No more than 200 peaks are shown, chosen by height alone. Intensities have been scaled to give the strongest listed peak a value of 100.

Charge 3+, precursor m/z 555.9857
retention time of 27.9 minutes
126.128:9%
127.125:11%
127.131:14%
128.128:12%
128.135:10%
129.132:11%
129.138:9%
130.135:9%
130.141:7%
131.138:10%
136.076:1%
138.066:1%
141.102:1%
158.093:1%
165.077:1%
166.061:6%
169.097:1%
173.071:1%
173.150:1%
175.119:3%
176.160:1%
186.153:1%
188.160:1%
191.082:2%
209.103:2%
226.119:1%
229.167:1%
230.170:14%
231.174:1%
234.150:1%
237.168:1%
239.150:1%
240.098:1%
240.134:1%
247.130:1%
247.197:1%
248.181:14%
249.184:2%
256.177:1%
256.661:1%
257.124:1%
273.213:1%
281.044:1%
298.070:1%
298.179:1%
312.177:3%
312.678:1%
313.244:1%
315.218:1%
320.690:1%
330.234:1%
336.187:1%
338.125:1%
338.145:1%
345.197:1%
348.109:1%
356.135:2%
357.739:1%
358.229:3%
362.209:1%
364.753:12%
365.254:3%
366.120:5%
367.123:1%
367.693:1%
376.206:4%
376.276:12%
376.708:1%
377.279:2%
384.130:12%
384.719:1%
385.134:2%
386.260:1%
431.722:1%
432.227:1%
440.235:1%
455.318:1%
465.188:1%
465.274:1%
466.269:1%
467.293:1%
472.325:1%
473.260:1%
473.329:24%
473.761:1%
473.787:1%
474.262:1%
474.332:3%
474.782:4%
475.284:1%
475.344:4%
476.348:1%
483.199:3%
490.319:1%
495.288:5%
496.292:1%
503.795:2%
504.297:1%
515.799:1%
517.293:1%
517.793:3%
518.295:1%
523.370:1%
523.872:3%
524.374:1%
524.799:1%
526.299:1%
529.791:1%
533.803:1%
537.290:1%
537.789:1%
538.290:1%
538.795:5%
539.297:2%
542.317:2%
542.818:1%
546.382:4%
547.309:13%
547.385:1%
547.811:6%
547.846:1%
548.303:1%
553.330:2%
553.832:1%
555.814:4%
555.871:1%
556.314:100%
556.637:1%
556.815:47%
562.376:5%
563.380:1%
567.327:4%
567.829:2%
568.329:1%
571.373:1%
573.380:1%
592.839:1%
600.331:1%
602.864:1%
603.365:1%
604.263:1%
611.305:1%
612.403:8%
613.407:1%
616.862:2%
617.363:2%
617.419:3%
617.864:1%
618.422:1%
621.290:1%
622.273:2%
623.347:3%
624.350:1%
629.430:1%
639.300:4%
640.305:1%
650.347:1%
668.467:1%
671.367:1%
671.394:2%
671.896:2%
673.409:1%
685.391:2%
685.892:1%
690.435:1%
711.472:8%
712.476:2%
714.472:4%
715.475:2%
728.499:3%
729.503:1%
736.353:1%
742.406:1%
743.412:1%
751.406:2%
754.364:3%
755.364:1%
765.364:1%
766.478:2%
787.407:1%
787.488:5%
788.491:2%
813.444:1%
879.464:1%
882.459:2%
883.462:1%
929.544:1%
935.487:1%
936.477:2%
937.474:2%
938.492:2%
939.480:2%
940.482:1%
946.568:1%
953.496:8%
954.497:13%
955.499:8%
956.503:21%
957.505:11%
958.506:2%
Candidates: {"(tmt)-QHQQQPQSVK(tmt)": "very strong, 99%"}
Theoretical neutral mass: 1664.9364 Da
Explained peaks: 376.28 y1, 475.34 y2, 562.38 y3, 690.44 y4, 787.49 y5, 358.23 b1, 495.29 b2, 623.35 b3, 312.18 b3(2+), 751.41 b4, 376.21 b4(2+), 879.46 b5, 440.24 b5(2+), 673.41 y4-NH3, 367.69 b4-NH3(2+), 431.72 b5-NH3(2+), 330.23 a1, 467.29 a2, 230.17 intact tag, 126.13 reporter, 127.13 reporter, 127.13 reporter, 128.13 reporter, 128.14 reporter, 129.13 reporter, 129.14 reporter, 130.14 reporter, 130.14 reporter, 131.14 reporter, 231.17 intact tag iso1, 312.68 b3(2+) iso1, 376.71 b4(2+) iso1, 377.28 y1 iso1, 432.23 b5-NH3(2+) iso1, 476.35 y2 iso1, 496.29 b2 iso1, 563.38 y3 iso1, 624.35 b3 iso1, 788.49 y5 iso1

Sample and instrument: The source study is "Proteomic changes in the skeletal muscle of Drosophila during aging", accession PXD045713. The biological source of the sample is Drosophila melanogaster. The sample: run type: fraction series; strain: w1118; material: thorax (skeletal muscle), male; mixed conditions: age 1 week and 8 weeks; fraction: 13. The digest was prepared with trypsin. Mass spectrometer Orbitrap Fusion, fragmentation HCD.